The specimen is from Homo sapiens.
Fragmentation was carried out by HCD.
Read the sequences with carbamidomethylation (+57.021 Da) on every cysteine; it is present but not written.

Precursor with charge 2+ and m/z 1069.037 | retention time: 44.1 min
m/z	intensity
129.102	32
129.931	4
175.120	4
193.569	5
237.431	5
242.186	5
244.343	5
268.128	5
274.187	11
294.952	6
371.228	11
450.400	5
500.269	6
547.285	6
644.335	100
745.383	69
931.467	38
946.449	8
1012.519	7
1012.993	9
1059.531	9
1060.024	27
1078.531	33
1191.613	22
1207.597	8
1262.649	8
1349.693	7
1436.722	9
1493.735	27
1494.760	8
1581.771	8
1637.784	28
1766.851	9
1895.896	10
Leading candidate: IKEEGSGSSALFWTPSGEVR (almost certain, 99%)
Molecular formula: C94H145N25O32
Monoisotopic mass: 2136.0487 Da
Matched intensity: 81%
Bonds covered: 15 of 19
Species: Homo sapiens
Measured neutral mass: 2136.059 Da
Residues whose order the peaks leave open: I1-K2, G5-S6, S16-E18
Peak identities:
175.120: y1
242.186: b2
274.187: y2
371.228: b3
500.269: b4
547.285: y5
644.335: b6
745.383: y7
931.467: y8
946.449: b10
1059.531: b11
1060.024: precursor-H2O^2+
1078.531: y9
1191.613: y10
1262.649: y11
1349.693: y12
1436.722: y13
1493.735: b14
1637.784: y16
1766.851: y17
1895.896: y18